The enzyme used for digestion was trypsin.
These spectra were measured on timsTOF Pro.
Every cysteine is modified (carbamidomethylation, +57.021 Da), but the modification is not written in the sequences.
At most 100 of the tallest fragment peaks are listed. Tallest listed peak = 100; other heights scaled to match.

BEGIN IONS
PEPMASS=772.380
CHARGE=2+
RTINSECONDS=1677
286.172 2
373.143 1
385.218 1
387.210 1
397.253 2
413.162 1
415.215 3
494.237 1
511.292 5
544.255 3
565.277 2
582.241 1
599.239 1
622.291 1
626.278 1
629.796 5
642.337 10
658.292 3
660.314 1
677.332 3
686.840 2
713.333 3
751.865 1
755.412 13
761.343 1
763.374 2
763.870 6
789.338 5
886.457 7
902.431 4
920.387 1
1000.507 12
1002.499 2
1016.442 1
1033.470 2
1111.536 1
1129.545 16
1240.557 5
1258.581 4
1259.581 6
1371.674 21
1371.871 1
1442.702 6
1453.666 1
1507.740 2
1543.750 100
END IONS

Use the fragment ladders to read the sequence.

The neutral mass is 1542.745 Da for the 2+ precursor at m/z 772.380.

y series, C-terminal end first, starting from the mass of water plus a proton (19.018):
y? 397.253: +378.235 = residues left unassigned
y? 511.292: +114.039 = N
y? 642.337: +131.045 = M
y? 755.412: +113.075 = L/I
y? 886.457: +131.045 = M
y? 1000.507: +114.050 = N
y? 1129.545: +129.038 = E
y? 1258.581: +129.036 = E
y? 1371.674: +113.093 = L/I
y? 1442.702: +71.028 = A
MH+ - last y ion: 101.05 = T

We read the b series from the N-terminus, starting from a proton (1.007):
b? 286.172: +285.165 = maybe V + W; order not shown
b? 415.215: +129.043 = E
b? 544.255: +129.040 = E
b? 658.292: +114.037 = N
b? 789.338: +131.046 = M
b? 902.431: +113.093 = L/I
b? 1033.470: +131.039 = M

Combined: TALEENMLMN<378.235>. These steps give only the mass of each gap. Each L may be isoleucine.

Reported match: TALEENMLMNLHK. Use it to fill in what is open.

LHK accounts for the 378.235 gap (calc. 378.238).
Whole peptide: calculated 1542.753 Da, measured 1542.745.

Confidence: 0.99
Explained peaks: 286.172: b3 | 397.253: y3 | 415.215: b4 | 511.292: y4 | 544.255: b5 | 565.277: y9(2+) | 629.796: y10(2+) | 642.337: y5 | 658.292: b6 | 677.332: y11-H2O(2+) | 713.333: y12-NH3(2+) | 755.412: y6 | 761.343: a7 | 763.374: precursor-H2O(2+) | 763.870: precursor-NH3(2+) | 789.338: b7 | 886.457: y7 | 902.431: b8 | 1000.507: y8 | 1016.442: b9-NH3 | 1033.470: b9 | 1111.536: y9-H2O | 1129.545: y9 | 1240.557: y10-H2O | 1258.581: y10 | 1259.581: y10 13C | 1371.674: y11 | 1442.702: y12 | 1543.750: precursor